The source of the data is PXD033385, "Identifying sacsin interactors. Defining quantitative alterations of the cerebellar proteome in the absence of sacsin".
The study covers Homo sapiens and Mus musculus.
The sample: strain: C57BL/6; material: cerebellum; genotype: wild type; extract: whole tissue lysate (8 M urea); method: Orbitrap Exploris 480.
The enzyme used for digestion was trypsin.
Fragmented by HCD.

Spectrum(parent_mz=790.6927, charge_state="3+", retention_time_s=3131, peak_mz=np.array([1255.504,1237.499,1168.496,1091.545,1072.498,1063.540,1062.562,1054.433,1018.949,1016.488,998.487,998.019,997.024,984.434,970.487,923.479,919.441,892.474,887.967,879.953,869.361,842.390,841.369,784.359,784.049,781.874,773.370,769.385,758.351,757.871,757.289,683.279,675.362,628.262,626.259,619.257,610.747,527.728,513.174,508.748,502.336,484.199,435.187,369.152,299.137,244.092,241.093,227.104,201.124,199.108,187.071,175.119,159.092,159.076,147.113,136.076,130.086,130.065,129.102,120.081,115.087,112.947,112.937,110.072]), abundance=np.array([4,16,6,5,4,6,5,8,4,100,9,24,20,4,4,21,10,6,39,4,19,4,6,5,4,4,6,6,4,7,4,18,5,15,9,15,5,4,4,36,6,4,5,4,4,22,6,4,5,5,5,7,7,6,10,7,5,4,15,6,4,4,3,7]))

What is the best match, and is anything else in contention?
[Acetyl]-MDHSLGWQGNSVPEDGTEAGIK
Certainty: 99%

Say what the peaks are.
110.072 imm. H, 129.102 y1-H2O, 130.086 y1-NH3, 147.113 y1, 159.076 int. GT, 159.092 imm. W, 199.108 int. PE-CO, 201.124 int. SL, 227.104 int. PE, 435.187 b7²⁺, 508.748 y10²⁺, 513.174 b4, 527.728 b9²⁺, 619.257 b11-H2O²⁺, 626.259 b5, 628.262 b11²⁺, 675.362 y7, 683.279 b6, 773.370 y8-NH3, 841.369 a7, 869.361 b7, 919.441 y9, 998.487 y10-H2O, 1016.488 y10, 1054.433 b9, 1168.496 b10, 1237.499 b11-H2O, 1255.504 b11